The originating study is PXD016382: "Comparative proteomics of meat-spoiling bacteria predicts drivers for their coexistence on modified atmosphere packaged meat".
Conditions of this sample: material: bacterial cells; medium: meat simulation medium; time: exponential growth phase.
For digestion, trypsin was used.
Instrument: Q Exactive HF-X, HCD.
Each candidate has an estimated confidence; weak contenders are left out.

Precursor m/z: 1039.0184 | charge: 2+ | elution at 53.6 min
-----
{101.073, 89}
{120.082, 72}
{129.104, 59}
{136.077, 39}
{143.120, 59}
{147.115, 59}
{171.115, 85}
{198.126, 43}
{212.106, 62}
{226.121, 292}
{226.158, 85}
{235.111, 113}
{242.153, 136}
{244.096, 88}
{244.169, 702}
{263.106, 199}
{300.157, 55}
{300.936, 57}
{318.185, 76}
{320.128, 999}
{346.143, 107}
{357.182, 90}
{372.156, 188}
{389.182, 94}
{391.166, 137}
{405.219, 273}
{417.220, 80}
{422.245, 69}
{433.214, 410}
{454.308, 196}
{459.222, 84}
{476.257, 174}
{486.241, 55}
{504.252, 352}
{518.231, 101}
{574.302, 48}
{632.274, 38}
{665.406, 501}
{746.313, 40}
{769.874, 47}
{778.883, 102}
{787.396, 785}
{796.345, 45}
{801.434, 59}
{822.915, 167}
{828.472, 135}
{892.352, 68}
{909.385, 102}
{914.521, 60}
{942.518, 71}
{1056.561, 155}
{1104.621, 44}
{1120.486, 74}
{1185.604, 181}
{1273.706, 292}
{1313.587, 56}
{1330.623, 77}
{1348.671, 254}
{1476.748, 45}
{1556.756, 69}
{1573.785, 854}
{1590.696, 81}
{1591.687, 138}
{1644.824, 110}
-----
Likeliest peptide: DFGLAPQYENNYPNPLPK 99%
Modifications: none | Formula: C96H137N23O29 | Theoretical neutral mass: 2075.9953 Da | Bond coverage: 13 of 17 | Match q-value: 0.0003 | Observed mass: 2076.022 Da
Annotation: 101.073 [Imm-Q] | 120.082 [Imm-F] | 129.104 [y1-H2O] | 136.077 [Imm-Y] | 143.120 [internal GL-CO] | 147.115 [y1] | 171.115 [internal GL] | 198.126 [internal PQ-CO] | 212.106 [internal PN] | 226.121 [internal PQ] | 226.158 [y2-H2O] | 235.111 [a2] | 242.153 [internal GLA] | 244.096 [internal EN] | 244.169 [y2] | 263.106 [b2] | 318.185 [internal FGL] | 320.128 [b3] | 405.219 [a4] | 422.245 [internal PNPL] | 433.214 [b4] | 454.308 [y4] | 476.257 [a5] | 486.241 [b5-H2O] | 504.252 [b5] | 518.231 [internal PQYE] | 632.274 [internal PQYEN] | 665.406 [y6] | 778.883 [y13-NH3++] | 787.396 [y13++] | 822.915 [y14++] | 828.472 [y7] | 942.518 [y8] | 1056.561 [y9] | 1185.604 [y10] | 1348.671 [y11] | 1556.756 [y13-NH3] | 1573.785 [y13] | 1644.824 [y14]